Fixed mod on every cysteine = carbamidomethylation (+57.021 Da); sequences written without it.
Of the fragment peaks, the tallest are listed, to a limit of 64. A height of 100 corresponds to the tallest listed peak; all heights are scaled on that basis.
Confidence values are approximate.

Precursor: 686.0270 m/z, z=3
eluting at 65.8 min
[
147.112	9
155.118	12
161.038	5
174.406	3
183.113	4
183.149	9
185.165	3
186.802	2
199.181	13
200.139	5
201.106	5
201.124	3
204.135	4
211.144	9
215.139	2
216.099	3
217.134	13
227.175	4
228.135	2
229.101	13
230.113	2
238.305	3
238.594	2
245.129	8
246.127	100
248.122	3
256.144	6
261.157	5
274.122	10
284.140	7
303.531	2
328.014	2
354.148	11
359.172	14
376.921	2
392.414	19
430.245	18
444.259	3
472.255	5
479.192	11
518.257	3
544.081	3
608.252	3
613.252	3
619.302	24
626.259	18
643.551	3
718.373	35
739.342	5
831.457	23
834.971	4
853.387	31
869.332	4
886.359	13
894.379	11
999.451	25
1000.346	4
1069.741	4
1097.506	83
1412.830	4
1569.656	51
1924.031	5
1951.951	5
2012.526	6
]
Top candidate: IIPLMEDGENIIVTQENK (fairly high)
PTMs: none; Precursor error: +1.6 ppm; Cleavages seen: 7 of 17; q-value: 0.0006
Annotation: 147.112: y1 +K, 261.157: y2 +N, 518.257: y4 +QE, 619.302: y5 +T, 718.373: y6 +V, 831.457: y7 +I, 227.175: b2 +II, 199.181: a2
Likely interfering peptide: CLPFNLFCDGK [z=2] - 204.135: y2, 274.122: b2, 479.192: y4, 626.259: y5, 739.342: y6, 853.387: y7, 1097.506: y9

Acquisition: The sample was sourced from Schistosoma mansoni. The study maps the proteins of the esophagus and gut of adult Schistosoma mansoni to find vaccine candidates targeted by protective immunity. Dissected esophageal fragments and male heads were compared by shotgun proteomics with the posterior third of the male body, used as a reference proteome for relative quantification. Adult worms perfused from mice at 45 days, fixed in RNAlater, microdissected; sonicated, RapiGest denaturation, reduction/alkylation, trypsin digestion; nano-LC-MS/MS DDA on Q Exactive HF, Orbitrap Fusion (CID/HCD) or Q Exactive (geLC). Conditions of this sample: material: esophageal fragment; time: adult, 45 days after mouse infection. The digesting enzyme was trypsin.